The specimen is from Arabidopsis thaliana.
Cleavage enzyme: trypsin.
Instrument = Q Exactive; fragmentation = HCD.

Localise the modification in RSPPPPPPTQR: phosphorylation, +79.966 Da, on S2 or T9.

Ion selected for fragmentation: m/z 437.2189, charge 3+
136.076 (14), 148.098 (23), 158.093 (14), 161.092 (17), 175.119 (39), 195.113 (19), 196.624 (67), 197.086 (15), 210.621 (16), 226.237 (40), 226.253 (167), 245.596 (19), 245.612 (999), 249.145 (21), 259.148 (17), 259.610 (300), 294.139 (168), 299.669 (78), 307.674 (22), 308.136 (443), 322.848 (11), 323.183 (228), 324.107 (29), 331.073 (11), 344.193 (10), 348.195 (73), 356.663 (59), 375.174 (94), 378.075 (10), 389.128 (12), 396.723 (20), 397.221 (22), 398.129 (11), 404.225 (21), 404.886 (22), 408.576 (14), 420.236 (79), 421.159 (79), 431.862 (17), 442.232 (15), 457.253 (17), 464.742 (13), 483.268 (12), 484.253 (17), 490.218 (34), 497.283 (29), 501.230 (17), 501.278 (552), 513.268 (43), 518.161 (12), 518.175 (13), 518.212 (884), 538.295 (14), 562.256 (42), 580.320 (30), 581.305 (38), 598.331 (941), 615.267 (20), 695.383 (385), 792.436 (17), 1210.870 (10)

y4 at 501.278, b4 at 518.212 and y5 at 598.331: consistent with S2, not with T9. RS(ph)PPPPPPTQR, modified at S2.

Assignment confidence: 99%
Fragment matches: y1 (175.12) | y3 (404.23) | y4 (501.28) | y5 (598.33) | y5^2 (299.67) | y6 (695.38) | y6^2 (348.20) | y7 (792.44) | y7^2 (396.72) | b2 (324.11) | b3 (421.16) | b4 (518.21) | b4^2 (259.61) | b5 (615.27) | b5^2 (308.14) | b6^2 (356.66) | y1-NH3 (158.09) | y4-H2O (483.27) | y4-NH3 (484.25) | y5-H2O (580.32) | y5-NH3 (581.31) | b3-H3PO4 (323.18) | b4-H3PO4 (420.24) | b4-H3PO4^2 (210.62) | b5-H3PO4^2 (259.15) | b6-H3PO4^2 (307.67) | a4 (490.22) | internal PP (195.11)